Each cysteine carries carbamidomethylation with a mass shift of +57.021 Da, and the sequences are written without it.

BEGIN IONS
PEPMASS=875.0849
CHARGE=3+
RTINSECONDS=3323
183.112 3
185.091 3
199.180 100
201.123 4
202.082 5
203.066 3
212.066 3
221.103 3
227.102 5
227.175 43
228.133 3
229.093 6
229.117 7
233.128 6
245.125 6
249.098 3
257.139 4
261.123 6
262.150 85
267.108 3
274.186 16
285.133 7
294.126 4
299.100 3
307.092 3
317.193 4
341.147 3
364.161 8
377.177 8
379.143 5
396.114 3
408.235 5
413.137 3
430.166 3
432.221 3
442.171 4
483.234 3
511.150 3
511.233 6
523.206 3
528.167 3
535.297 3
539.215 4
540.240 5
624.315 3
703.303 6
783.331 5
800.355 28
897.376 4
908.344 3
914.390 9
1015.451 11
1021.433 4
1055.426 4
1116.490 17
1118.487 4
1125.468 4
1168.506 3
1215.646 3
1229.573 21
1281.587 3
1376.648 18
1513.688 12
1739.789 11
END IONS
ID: IIIDSNNNPEHFLTTNPYYDSR - 99%
Calculated monoisotopic mass: 2622.2350 Da; Matched intensity: 82%; Neutral mass: 2622.233 Da; Order taken from the database: I3-N8, P9-E10, S21-R22
Ion assignments:
199.180: a2
201.123: internal ID-CO
202.082: internal SN
203.066: internal DS
227.102: internal PE
227.175: b2
229.093: internal NN
229.117: internal ID
233.128: internal PY-CO
245.125: y2-NH3
249.098: internal EH-H2O
257.139: internal HF-CO
261.123: internal PY
262.150: y2
267.108: internal EH
285.133: internal HF
341.147: internal NPE
364.161: internal PEH
377.177: y3
430.166: internal SNNN
511.233: internal PEHF
523.206: y4-NH3
539.215: internal PYYD
540.240: y4
624.315: internal PEHFL
703.303: y5
783.331: y6-NH3
800.355: y6
897.376: y7-NH3
914.390: y7
1015.451: y8
1116.490: y9
1229.573: y10
1376.648: y11
1513.688: y12
1739.789: y14

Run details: Digestion was done with trypsin. Method used for fragmentation: HCD.